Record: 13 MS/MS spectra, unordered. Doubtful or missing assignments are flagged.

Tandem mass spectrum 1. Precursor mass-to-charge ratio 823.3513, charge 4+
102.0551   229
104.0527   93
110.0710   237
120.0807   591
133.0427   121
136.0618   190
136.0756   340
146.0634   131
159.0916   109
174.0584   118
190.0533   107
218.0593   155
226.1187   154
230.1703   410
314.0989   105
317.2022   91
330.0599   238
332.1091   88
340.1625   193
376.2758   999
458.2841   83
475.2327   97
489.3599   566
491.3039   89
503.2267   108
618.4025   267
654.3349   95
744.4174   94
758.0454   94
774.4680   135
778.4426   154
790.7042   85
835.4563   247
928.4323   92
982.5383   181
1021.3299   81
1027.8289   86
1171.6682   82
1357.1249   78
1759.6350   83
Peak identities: no assignments
Possible sequences: unknown

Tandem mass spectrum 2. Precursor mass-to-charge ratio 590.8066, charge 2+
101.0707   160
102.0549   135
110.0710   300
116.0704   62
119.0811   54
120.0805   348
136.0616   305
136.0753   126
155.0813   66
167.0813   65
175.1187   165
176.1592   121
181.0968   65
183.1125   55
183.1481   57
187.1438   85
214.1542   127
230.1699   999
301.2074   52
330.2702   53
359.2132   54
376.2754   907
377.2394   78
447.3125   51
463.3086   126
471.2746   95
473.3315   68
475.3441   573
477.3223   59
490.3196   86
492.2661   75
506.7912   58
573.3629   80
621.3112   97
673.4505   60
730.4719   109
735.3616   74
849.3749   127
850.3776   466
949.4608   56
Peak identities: y(1) 175.1187, b(6) 850.3776, y(4)-H3PO4 471.2746, intact tag 230.1699
Possible sequences:
1. (+229.16)-TPPSAS(+79.97)RR (20%)
2. (+229.16)-TPPS(+79.97)ASRR (5%)
3. (+229.16)-T(+79.97)PPSASRR (5%)
The site of the modification is ambiguous.

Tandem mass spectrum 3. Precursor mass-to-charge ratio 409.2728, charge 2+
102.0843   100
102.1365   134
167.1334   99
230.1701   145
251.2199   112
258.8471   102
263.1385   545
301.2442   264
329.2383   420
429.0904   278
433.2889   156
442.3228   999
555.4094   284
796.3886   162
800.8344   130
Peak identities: no assignments
Possible sequences: unassigned

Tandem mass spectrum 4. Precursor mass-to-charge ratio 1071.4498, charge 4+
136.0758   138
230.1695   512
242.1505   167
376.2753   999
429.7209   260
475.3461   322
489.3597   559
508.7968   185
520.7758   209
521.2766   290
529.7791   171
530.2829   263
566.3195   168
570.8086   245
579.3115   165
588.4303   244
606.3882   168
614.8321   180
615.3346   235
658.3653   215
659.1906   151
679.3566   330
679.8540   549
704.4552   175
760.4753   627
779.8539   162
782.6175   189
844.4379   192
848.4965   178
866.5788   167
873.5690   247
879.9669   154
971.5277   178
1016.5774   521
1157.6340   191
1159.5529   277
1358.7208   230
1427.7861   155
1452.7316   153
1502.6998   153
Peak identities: no assignments
Possible sequences: no peptide assigned

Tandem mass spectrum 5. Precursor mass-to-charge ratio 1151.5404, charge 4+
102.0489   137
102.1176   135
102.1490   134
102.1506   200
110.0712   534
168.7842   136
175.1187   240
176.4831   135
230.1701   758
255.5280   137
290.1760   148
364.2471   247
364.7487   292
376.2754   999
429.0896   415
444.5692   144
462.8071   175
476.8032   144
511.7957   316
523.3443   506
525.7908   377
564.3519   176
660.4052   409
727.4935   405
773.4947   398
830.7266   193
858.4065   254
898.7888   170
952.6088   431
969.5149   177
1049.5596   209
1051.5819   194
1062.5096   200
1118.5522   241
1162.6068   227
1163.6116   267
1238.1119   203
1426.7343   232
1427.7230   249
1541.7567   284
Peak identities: no assignments
Possible sequences: not identified

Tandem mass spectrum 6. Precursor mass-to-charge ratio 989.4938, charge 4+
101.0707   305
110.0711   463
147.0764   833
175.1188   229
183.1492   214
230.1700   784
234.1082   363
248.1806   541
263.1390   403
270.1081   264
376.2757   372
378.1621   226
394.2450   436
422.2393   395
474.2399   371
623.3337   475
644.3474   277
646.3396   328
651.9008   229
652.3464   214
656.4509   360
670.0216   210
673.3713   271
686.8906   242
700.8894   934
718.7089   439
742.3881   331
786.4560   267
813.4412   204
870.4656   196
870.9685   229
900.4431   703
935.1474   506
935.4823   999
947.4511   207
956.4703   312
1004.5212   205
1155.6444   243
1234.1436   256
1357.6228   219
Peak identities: no assignments
Possible sequences: unidentified

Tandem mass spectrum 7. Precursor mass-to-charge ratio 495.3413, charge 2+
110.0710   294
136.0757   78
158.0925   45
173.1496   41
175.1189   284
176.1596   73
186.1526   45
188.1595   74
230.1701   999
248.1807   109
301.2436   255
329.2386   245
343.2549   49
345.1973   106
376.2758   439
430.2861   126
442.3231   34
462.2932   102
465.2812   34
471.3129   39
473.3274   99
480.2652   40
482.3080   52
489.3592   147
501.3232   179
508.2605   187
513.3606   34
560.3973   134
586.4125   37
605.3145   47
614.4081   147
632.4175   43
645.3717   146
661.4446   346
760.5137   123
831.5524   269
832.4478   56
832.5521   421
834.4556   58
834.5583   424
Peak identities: no assignments
Possible sequences: unassigned

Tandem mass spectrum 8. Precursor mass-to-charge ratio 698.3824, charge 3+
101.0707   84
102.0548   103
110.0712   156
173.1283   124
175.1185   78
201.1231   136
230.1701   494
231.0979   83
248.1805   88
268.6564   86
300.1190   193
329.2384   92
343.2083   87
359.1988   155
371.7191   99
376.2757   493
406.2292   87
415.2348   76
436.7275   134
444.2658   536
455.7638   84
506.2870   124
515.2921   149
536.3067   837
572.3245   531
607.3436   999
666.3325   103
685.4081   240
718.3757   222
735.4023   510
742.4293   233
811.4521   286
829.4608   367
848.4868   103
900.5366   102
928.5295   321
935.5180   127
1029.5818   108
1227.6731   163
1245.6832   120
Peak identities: no assignments
Possible sequences: unknown

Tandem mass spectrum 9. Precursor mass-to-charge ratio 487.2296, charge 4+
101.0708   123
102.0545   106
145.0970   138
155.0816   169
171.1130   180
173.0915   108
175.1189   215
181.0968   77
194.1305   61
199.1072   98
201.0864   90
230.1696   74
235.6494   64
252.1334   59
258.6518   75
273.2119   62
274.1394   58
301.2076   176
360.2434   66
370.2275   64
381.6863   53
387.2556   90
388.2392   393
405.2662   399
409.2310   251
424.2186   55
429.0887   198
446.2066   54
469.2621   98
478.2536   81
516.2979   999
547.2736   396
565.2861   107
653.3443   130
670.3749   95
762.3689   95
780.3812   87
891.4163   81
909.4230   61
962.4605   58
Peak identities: y(1) 175.1189, y(3) 409.2310, b(1) 301.2076, b(2) 388.2392, b(3) 516.2979, b(5) 670.3749, y(4)-H3PO4 478.2536, y(5)-H3PO4 565.2861, y(7)-H3PO4 780.3812, y(8)-H3PO4 909.4230, b(2)-H2O 370.2275, b(5)-NH3 653.3443, a(1) 273.2119, a(2) 360.2434, internal-TA-CO 145.0970, internal-PG 155.0816, internal-PT-CO 171.1130, internal-TA 173.0915, internal-PT-H2O 181.0968, internal-PT 199.1072, internal-AE 201.0864, internal-PGP 252.1334, internal-PGPTA 424.2186, Q immonium 101.0708, E immonium 102.0545, intact tag 230.1696
Possible sequences:
1. (+229.16)-ASQPGPTAESQSS(+79.97)PHR (95%)
Monoisotopic mass: 1944.8894 Da; Precursor error: -0.0 ppm

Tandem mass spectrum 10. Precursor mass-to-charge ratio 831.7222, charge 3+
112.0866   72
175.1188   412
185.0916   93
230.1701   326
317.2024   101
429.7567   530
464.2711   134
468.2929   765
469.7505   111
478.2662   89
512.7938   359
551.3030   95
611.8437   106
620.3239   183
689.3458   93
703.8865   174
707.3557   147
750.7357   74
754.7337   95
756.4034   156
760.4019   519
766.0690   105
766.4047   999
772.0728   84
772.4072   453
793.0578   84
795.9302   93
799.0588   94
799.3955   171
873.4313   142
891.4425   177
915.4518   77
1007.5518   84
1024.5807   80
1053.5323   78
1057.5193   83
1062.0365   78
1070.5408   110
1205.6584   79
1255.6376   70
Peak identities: y(1) 175.1188, y(4) 468.2929, y(7)^2+ 429.7567, b(1) 317.2024, b(2) 464.2711, b(3) 551.3030, y(9)-H3PO4 1024.5807, y(9)-H3PO4^2+ 512.7938, y(11)-H3PO4^2+ 611.8437, y(13)-H3PO4^2+ 703.8865, y(15)-H3PO4^2+ 795.9302, b(4)-H2O 620.3239, b(5)-H3PO4 707.3557, b(7)-H3PO4 891.4425, parent-H3PO4^3+ 799.0588, internal-PS 185.0916, R-NH3 immonium 112.0866, intact tag 230.1701, parent-H3PO4^3+ isotope 799.3955
Possible sequences:
1. (+229.16)-SFSSS(+79.97)PSPSPTPS(+79.97)PHRPPVR (65%)
2. (+229.16)-SFSS(+79.97)SPSPSPTPS(+79.97)PHRPPVR (20%)
3. (+229.16)-SFSSSPS(+79.97)PSPTPS(+79.97)PHRPPVR (10%)
The site of the modification is ambiguous.

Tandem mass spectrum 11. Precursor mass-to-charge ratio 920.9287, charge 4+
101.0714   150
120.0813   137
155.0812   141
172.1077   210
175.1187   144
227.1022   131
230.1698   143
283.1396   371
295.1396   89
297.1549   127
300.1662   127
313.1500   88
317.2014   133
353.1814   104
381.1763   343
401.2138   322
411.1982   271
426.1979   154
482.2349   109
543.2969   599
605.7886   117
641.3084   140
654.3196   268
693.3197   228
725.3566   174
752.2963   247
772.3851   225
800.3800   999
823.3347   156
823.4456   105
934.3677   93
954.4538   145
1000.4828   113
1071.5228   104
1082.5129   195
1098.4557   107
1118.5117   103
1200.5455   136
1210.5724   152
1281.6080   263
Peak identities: y(1) 175.1187, y(3) 401.2138, y(6) 752.2963, y(7) 823.3347, y(9) 1098.4557, y(22)^2+ 1200.5455, b(1) 317.2014, b(3) 543.2969, b(5) 800.3800, b(7) 954.4538, b(8) 1082.5129, b(9) 1210.5724, b(10) 1281.6080, y(6)-H3PO4 654.3196, y(7)-H3PO4 725.3566, y(8)-NH3 934.3677, y(9)-H3PO4 1000.4828, y(10)-H3PO4 1071.5228, a(5) 772.3851, internal-PG 155.0812, internal-PE 227.1022, internal-PGQ 283.1396, internal-PSQ-H2O 295.1396, internal-QAP 297.1549, internal-PSQ 313.1500, internal-PGPE 381.1763, internal-PGQQ 411.1982, internal-PAQE 426.1979, internal-PGQQA 482.2349, Q immonium 101.0714, F immonium 120.0813, intact tag 230.1698
Possible sequences:
1. (+229.16)-SPEPC(+57.02)PGQQAPGPEPSQPAQELAFQAPSS(+79.97)PER (75%)
2. (+229.16)-SPEPC(+57.02)PGQQAPGPEPSQPAQELAFQAPS(+79.97)SPER (15%)
The site of the modification is ambiguous.

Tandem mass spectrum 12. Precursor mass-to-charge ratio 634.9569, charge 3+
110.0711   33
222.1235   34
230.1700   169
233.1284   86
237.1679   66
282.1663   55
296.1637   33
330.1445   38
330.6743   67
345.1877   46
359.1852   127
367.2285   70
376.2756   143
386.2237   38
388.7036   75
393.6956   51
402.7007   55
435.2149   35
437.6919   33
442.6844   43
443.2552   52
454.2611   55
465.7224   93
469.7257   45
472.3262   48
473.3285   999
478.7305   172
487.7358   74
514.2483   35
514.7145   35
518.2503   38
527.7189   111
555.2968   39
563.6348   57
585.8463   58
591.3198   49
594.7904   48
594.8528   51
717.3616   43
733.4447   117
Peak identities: y(1) 376.2756, y(2) 473.3285, y(2)^2+ 237.1679, y(4) 733.4447, b(1) 367.2285, b(2) 454.2611, b(3) 591.3198, b(3)^2+ 296.1637, b(4)-H3PO4^2+ 330.6743, b(5)-H3PO4 717.3616, b(5)-H3PO4^2+ 359.1852, b(6)-H3PO4^2+ 402.7007, b(6)-H2O^2+ 442.6844, H immonium 110.0711, intact tag 230.1700
Possible sequences:
1. (+229.16)-HSHS(+79.97)GSTS(+79.97)PYPK(+229.16) (70%)
2. (+229.16)-HSHS(+79.97)GS(+79.97)TSPYPK(+229.16) (20%)
3. (+229.16)-HSHS(+79.97)GST(+79.97)SPYPK(+229.16) (10%)
The site of the modification is ambiguous.

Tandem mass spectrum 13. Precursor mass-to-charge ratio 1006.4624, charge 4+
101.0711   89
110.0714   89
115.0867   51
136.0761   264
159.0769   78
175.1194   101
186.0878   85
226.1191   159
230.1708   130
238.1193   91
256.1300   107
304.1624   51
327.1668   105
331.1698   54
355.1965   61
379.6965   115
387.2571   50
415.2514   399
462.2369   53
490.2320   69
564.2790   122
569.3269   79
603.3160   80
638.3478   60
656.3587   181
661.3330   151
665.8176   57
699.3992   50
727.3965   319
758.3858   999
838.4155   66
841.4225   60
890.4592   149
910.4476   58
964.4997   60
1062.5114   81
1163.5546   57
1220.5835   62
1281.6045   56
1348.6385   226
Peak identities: y(1) 175.1194, y(2) 304.1624, y(4) 564.2790, y(5) 661.3330, y(5)^2+ 331.1698, y(6) 758.3858, y(6)^2+ 379.6965, b(2) 415.2514, b(4) 569.3269, b(5) 656.3587, b(6) 727.3965, b(7) 890.4592, b(9) 1062.5114, b(10) 1163.5546, b(11) 1220.5835, b(12) 1348.6385, y(7)-H3PO4 841.4225, b(5)-H2O 638.3478, a(2) 387.2571, a(6) 699.3992, internal-SA 159.0769, internal-GQ 186.0878, internal-QP 226.1191, internal-PSA-H2O 238.1193, internal-PSA 256.1300, internal-PSAA 327.1668, internal-PSAAY 490.2320, internal-PSAAYL 603.3160, Q immonium 101.0711, Y immonium 136.0761, intact tag 230.1708
Possible sequences:
1. (+229.16)-GQPGSAYDGTGQPSAAYLSM(+15.99)SQGAVANANST(+79.97)PPPYER (70%)
2. (+229.16)-GQPGSAYDGTGQPSAAYLSM(+15.99)SQGAVANANS(+79.97)TPPPYER (5%)
The site of the modification is ambiguous.

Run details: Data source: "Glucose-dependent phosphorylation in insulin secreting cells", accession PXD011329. The origin of the sample is Rattus norvegicus. Protease: trypsin. The mass spectrometer used for acquisition was LTQ Orbitrap Elite.